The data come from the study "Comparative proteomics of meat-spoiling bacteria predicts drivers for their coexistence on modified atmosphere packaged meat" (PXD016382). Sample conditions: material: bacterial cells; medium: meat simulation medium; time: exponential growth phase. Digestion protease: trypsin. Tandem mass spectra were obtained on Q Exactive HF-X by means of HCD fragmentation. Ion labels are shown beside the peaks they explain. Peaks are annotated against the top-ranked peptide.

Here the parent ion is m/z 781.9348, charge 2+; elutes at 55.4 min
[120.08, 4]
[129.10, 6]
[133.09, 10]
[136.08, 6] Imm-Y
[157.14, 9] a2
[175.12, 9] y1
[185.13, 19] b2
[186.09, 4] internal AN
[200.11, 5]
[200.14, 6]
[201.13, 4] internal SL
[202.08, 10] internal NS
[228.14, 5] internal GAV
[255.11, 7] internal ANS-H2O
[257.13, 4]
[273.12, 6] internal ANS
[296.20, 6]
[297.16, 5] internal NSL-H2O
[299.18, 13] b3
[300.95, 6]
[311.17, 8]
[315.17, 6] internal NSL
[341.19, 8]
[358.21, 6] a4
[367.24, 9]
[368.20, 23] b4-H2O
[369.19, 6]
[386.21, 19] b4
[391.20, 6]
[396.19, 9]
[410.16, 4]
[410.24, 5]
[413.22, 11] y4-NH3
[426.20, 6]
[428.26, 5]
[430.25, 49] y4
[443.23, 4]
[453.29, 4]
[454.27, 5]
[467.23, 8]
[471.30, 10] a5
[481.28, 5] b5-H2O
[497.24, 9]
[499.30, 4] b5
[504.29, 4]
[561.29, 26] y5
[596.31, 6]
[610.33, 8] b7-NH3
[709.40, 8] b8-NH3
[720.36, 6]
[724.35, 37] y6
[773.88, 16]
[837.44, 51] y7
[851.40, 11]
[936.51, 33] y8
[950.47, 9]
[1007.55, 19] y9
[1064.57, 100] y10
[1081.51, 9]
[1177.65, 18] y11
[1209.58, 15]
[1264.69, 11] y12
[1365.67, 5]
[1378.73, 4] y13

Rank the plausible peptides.
IANSLGAVLYMPGTR 99%
Looks chimeric with: QAGVGAMVMSEISER (2+, m/z 782.89): b2 200.11, b3 257.13, y3 391.20, y4 504.29, y6 720.36, y7 851.40, y8 950.47, y9 1081.51, y11 1209.58, y13 1365.67